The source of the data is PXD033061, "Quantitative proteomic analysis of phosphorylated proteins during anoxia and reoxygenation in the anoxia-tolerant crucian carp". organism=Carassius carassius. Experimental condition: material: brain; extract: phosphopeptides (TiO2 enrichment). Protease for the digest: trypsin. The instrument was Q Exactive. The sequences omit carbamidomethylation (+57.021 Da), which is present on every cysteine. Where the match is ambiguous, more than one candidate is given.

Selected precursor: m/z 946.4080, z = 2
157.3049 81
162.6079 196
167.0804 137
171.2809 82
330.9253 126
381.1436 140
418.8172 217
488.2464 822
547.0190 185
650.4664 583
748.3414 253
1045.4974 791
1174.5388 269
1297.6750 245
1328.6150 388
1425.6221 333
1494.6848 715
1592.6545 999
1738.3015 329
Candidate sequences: {"DALPS[Phospho]PGEWEELPSER": "probable"}
Mods: phosphorylation on S5 | Chemical formula: C79H119N20O32P | Calculated mass: 1890.8037 Da | Intensity explained: 58% | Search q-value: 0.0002 | Precursor neutral mass: 1890.801 Da | Order taken from the database: D1-L3, P4-S5, P6-G7, W9-L12, P13-R16
Matched peaks: y4 (488.2464); y8 (1045.4974); y9 (1174.5388); y11 (1328.6150); y13 (1592.6545); y13-H3PO4 (1494.6848)